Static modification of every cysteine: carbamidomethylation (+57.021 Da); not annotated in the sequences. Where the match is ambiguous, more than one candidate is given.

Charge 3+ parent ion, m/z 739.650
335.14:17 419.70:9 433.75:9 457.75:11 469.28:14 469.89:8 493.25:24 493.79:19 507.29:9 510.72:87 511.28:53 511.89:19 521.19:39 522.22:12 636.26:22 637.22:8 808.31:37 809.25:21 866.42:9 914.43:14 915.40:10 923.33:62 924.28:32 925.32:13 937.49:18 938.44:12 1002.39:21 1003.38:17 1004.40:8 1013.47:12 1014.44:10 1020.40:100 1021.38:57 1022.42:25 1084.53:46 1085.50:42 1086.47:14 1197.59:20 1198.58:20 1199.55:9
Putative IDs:
- FPSLHGDCVALPN(+0.98)GDDGECR	0.40
Peaks accounted for:
| m/z | ion |
|---|---|
| 335.14 | y2 |
| 457.75 | b8(2+) |
| 507.29 | b9(2+) |
| 510.72 | y9(2+) |
| 521.19 | y4 |
| 522.22 | y4+i |
| 636.26 | y5 |
| 637.22 | y5+i |
| 808.31 | y7 |
| 809.25 | y7+i |
| 914.43 | b8 |
| 915.40 | b8+i |
| 923.33 | y8 |
| 924.28 | y8+i |
| 1002.39 | y9-H2O |
| 1013.47 | b9 |
| 1014.44 | b9+i |
| 1020.40 | y9 |
| 1021.38 | y9+i |
| 1084.53 | b10 |
| 1197.59 | b11 |

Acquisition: The sample analysed here came from Mus musculus. The sample was digested using trypsin. The fragment scans are low resolution (about ±0.5 m/z).